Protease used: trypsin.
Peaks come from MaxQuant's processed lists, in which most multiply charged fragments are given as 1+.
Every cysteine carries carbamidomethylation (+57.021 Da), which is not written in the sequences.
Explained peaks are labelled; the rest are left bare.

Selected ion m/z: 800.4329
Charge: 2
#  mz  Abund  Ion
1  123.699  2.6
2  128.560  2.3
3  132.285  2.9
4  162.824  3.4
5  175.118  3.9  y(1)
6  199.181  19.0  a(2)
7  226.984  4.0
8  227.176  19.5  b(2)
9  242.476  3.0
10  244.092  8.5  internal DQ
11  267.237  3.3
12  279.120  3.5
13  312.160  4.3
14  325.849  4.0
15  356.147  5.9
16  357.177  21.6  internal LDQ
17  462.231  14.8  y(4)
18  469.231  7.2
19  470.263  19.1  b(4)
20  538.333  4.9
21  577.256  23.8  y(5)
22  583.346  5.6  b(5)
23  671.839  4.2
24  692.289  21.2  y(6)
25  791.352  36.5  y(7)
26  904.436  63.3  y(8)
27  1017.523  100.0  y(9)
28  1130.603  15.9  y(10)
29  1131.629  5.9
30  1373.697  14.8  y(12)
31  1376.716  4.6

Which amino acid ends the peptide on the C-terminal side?
R, arginine.

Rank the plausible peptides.
LLDQIILVDDASER (0.99)

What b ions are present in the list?
b2, b4 and b5.

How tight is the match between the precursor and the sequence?
Calc. m/z 800.4331, error -0.2 ppm.

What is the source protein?
Polypeptide N-acetylgalactosaminyltransferase (LOC113493119, A0A7E5VEL9, Trichoplusia ni), residues 192 to 205.

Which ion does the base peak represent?
Peak at m/z 1017.523, assigned y(9): the last 9 residues (ILVDDASER), charge 1+.